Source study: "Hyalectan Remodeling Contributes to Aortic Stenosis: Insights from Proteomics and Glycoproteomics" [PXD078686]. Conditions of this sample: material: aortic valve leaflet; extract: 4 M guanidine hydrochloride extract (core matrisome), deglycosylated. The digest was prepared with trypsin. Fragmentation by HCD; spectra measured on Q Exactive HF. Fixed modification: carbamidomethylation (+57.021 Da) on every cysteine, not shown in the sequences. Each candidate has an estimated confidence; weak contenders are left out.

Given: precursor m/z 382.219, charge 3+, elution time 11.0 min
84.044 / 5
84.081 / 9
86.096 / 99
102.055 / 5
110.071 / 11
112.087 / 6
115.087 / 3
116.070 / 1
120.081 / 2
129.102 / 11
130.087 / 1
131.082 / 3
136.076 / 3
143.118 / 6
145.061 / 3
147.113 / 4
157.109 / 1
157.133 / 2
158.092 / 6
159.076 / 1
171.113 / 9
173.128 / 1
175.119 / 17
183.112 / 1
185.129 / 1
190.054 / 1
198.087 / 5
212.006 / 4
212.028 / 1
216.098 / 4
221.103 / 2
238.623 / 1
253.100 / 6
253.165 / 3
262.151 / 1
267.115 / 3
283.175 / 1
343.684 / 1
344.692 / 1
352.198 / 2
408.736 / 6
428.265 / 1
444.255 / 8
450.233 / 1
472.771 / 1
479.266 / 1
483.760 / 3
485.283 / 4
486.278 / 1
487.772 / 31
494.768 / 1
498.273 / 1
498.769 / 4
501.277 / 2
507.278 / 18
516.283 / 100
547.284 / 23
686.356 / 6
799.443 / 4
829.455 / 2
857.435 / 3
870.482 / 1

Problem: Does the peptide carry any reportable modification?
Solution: No.

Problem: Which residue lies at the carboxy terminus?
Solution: The residue is arginine (R).

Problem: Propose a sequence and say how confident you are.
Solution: LGSALRPSTSR
Match confidence: 0.99
Other possibilities: none

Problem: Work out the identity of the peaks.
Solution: 175.119 -> y1+, 262.151 -> y2+, 450.233 -> y4+, 547.284 -> y5+, 352.198 -> y6++, 408.736 -> y7++, 444.255 -> y8++, 487.772 -> y9++, 516.283 -> y10++, 171.113 -> b2+, 157.109 -> y1-H2O+, 158.092 -> y1-NH3+, 686.356 -> y6-NH3+, 343.684 -> y6-NH3++, 799.443 -> y7-NH3+, 870.482 -> y8-NH3+, 507.278 -> y10-H2O++, 143.118 -> a2+, 131.082 -> int SA-CO, 145.061 -> int GS, 157.133 -> int AL-CO, 159.076 -> int SA, 185.129 -> int AL, 198.087 -> int GSA-H2O, 216.098 -> int GSA, 428.265 -> int SALR, 86.096 -> immonium L/I, 112.087 -> immonium R-NH3

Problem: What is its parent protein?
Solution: Vimentin (VIM, P08670), residues 40 to 50.

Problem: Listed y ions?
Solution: y1, y2, y4, y5, y6, y7, y8, y9 and y10.

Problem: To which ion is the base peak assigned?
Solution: It is y10++ at m/z 516.283: the last 10 residues (GSALRPSTSR), charge 2+.